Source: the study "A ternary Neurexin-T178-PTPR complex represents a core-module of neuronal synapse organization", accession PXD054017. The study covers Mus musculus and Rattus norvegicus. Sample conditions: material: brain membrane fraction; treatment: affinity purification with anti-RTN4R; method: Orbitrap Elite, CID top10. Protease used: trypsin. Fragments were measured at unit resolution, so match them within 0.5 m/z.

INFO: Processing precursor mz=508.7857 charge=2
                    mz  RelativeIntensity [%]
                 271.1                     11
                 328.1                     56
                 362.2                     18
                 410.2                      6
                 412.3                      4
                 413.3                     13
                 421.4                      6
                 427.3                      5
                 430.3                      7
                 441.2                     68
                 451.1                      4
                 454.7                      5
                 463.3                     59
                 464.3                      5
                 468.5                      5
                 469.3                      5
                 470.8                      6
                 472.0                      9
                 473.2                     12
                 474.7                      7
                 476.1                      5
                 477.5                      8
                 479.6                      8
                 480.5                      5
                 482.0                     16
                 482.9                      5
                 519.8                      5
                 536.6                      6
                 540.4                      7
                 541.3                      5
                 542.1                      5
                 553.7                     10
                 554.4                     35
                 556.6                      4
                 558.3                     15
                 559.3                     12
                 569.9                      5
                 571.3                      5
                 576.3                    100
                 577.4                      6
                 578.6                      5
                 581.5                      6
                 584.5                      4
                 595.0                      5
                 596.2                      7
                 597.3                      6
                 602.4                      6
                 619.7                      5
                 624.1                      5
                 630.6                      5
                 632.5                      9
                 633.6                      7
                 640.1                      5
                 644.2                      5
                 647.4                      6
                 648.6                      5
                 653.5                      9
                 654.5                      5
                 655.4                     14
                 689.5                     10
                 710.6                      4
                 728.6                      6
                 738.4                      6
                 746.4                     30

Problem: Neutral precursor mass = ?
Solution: 1015.557 Da, calculated as (m/z − 1.00728) × 2.

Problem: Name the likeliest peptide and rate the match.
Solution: [+27.9949]-EIGILTTNK, probable

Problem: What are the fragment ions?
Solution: 271.1 is b2 | 328.1 is b3 | 362.2 is y3 | 413.3 is a4 | 441.2 is b4 | 463.3 is y4 | 464.3 is y4 isotope | 554.4 is b5 | 558.3 is y5-18 | 576.3 is y5 | 577.4 is y5 isotope | 655.4 is b6 | 689.5 is y6 | 738.4 is b7-18 | 746.4 is y7

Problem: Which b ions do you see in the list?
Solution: b2, b3, b4, b5 and b6.

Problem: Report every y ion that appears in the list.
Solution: y3, y4, y5, y6 and y7.